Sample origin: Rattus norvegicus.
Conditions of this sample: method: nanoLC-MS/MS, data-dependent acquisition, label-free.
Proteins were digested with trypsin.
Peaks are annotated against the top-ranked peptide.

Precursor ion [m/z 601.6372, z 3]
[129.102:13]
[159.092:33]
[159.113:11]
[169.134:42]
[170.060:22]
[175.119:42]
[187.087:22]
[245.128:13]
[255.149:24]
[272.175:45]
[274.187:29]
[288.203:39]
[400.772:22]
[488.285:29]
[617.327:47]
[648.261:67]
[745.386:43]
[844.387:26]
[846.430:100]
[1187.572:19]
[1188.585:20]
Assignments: 175.119 y1, 288.203 y2, 488.285 y4, 617.327 y5, 745.386 y6, 846.430 y7, 1188.585 y10, 844.387 b8, 169.134 a2, 648.261 internal-PSSFND
Putative peptide: PVPSSFNDITQEAELR, 99%
Modifications: none; Molecular formula: C78H123N21O28; Error: +2.8 ppm; Explained intensity: 64%; Source protein: Beta-glucuronidase (Gusb, P06760); Position in protein: 78-93; Organism: Rattus norvegicus; Cleavage: one end was not made by the enzyme; Stretches of unproven order: P1-F6, N7-D8, A13-E14